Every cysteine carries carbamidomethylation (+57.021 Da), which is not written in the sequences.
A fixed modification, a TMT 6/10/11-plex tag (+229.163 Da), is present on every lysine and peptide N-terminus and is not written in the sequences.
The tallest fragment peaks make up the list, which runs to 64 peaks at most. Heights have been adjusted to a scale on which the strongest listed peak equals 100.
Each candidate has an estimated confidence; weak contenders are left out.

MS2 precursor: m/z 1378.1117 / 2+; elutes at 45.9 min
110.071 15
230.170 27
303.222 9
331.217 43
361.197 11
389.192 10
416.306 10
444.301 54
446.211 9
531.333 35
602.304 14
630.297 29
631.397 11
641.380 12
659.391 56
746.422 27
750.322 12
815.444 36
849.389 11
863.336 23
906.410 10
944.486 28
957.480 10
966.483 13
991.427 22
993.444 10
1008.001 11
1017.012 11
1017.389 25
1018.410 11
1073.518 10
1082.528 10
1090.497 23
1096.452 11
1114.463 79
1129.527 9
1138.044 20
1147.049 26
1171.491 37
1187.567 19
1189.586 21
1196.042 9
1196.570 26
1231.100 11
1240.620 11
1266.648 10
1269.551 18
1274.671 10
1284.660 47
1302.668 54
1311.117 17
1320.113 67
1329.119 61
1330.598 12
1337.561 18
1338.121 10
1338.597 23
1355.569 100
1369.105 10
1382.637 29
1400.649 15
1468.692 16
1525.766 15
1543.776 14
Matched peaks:
863.336 y7
1114.463 y10
1171.491 y11
1355.569 y13
331.217 b1
444.301 b2
531.333 b3
659.391 b4
746.422 b5
1400.649 b11
1196.042 b21 2+
1096.452 y10-H2O
1337.561 y13-H2O
641.380 b4-H2O
815.444 b6-H3PO4
944.486 b7-H3PO4
1189.586 b10-H3PO4
1269.551 b10-H2O
1302.668 b11-H3PO4
1382.637 b11-H2O
1543.776 b14-H3PO4
966.483 b18-H3PO4 2+
1017.012 b19-H3PO4 2+
1082.528 b20-H3PO4 2+
1147.049 b21-H3PO4 2+
303.222 a1
416.306 a2
631.397 a4
1329.119 p-H3PO4 2+
1369.105 p-H2O 2+
389.192 int PPGH
110.071 imm. H
230.170 cleaved tag
ID: TLSQSS(ph)ESGTLPSGPPGHTMEVSC
Reliability: 0.75
Alternatives: TLSQSSES(ph)GTLPSGPPGHTMEVSC (0.20)
Localization is not certain.
Protein match: Protein NDRG2 (Ndrg2, Q9QYG0)
Location: 348-371
Taxon: Mus musculus

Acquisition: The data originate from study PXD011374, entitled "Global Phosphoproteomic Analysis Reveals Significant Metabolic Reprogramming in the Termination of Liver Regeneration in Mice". The sample under study is from Mus musculus. The study maps protein phosphorylation in mouse liver at day 5 after partial hepatectomy, the termination phase of liver regeneration. It compares this with control liver. Samples were TMT-labelled and pooled, fractionated by high-pH reverse-phase chromatography, and phosphopeptides were enriched before LC-MS/MS. Sample details: material: liver; extract: phosphopeptides (IMAC enrichment). Enzyme used for proteolysis: trypsin. MS/MS on Q Exactive Plus, fragmentation by HCD.